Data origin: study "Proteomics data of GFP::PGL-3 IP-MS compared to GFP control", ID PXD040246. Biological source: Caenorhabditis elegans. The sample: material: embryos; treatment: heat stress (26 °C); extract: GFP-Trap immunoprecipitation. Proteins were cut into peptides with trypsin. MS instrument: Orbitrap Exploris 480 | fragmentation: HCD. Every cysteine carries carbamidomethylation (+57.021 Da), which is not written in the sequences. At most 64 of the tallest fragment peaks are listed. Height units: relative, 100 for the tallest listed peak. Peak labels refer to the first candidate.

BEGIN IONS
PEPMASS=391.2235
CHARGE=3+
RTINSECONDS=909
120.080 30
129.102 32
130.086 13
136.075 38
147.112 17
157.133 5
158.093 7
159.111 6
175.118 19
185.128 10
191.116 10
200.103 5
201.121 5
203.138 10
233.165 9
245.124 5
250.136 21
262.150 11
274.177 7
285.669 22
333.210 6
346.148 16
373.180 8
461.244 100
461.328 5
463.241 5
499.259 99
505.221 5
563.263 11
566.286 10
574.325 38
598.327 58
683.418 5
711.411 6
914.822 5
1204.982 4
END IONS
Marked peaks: 175.12 is y1 +R, 262.15 is y2 +S, 461.24 is y4 +AQ, 574.33 is y5 +I, 499.26 is b4, 250.14 is b4 2+, 598.33 is b5 +V, 711.41 is b6 +I, 158.09 is y1-NH3, 245.12 is y2-NH3, 373.18 is y3-NH3, 683.42 is a6, 157.13 is int. IA-CO, 185.13 is int. IA, 200.10 is int. AQ
Matches:
#1 LRNDVIAQSR	99%
PTMs: none
Chemical formula: C48H86N18O16
Calculated mass: 1170.6469 Da
Mass error: +1.5 ppm
Share of listed intensity explained: 60%
Cleavages seen: 5 of 9
Protein match: Disks large homolog 1 (dlg-1, G5ECY0)
Taxon: Caenorhabditis elegans
Precursor neutral mass: 1170.649 Da
Residues whose order the peaks leave open: L1-D4, A7-Q8